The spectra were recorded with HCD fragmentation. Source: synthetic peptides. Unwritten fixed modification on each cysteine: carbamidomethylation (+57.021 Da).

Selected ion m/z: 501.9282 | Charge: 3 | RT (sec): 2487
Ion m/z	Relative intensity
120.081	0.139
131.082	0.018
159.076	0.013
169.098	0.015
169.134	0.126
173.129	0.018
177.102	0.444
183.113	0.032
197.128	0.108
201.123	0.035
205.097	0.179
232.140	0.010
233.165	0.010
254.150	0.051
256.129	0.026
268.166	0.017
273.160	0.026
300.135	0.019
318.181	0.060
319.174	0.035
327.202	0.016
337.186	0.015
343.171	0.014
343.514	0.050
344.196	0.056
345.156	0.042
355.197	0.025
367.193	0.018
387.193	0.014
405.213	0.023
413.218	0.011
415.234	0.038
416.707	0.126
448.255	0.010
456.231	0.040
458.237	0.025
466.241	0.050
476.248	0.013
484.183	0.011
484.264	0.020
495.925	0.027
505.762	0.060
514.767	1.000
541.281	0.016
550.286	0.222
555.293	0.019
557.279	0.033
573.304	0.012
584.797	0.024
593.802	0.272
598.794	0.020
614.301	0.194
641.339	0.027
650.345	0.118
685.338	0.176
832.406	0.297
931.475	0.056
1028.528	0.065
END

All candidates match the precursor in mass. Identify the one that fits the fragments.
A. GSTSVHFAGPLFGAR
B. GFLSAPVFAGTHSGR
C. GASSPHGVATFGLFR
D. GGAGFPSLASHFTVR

Answer: B

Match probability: 99%
Annotation:
ion	m/z
y(10)^2	514.77
a(2)	177.10
y(8)	832.41
y(12)^2	593.80
y(11)^2	550.29
y(6)	614.30
b(2)	205.10
y(7)	685.34
imm. F	120.08
y(8)^2	416.71
int(PV-CO)	169.13
y(13)^2	650.35
int(PV)	197.13
y(10)	1028.53
b(3)	318.18
y(10)-H2O^2	505.76
y(9)	931.48
int(PVF)	344.20
y(9)^2	466.24
y(4)	456.23
int(APVF)	415.23
y(3)	319.17
int(LS)	201.12
y(5)	557.28
int(LS-H2O)	183.11
precursor-H2O^3	495.93
y(13)-H2O^2	641.34
int(SAP)	256.13
b(5)-H2O	458.24
int(SAPV)	355.20
y(12)-H2O^2	584.80
b(4)	405.21
b(6)-H2O	555.29
int(SA-CO)	131.08
int(LS-CO)	173.13
int(APV)	268.17
y(11)-H2O^2	541.28
int(AP)	169.10
y(7)^2	343.17
b(5)	476.25
int(SA)	159.08
b(6)	573.30
a(5)	448.26
y(2)	232.14